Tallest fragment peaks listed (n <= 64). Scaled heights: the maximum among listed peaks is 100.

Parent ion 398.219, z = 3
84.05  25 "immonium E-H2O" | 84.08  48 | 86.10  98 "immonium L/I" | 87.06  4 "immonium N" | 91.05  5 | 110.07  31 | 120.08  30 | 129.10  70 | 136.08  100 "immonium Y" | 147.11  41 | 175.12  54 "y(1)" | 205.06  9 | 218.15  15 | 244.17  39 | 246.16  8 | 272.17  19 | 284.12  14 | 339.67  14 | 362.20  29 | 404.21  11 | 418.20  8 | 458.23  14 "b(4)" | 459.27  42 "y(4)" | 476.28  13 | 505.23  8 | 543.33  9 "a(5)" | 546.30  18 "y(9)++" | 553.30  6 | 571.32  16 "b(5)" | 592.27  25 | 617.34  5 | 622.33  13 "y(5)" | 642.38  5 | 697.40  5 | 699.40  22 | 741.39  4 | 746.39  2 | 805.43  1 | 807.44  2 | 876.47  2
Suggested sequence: TARELYGNIR
Match confidence: firm
Competing matches: none close
Theoretical neutral mass: 1191.6360 Da
Explained intensity: 44%
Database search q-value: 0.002
From protein: E3 ubiquitin-protein ligase UHRF1 (Uhrf1, Q8VDF2)
Observed mass: 1191.635 Da

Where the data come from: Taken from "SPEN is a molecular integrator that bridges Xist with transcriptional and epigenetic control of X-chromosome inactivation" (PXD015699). In terms of species, the sample is from Mus musculus. Experimental condition: material: nuclear extract; extract: GFP-trap immunoprecipitate. Digested with trypsin. Precursors were fragmented using HCD; instrument: Q Exactive HF-X.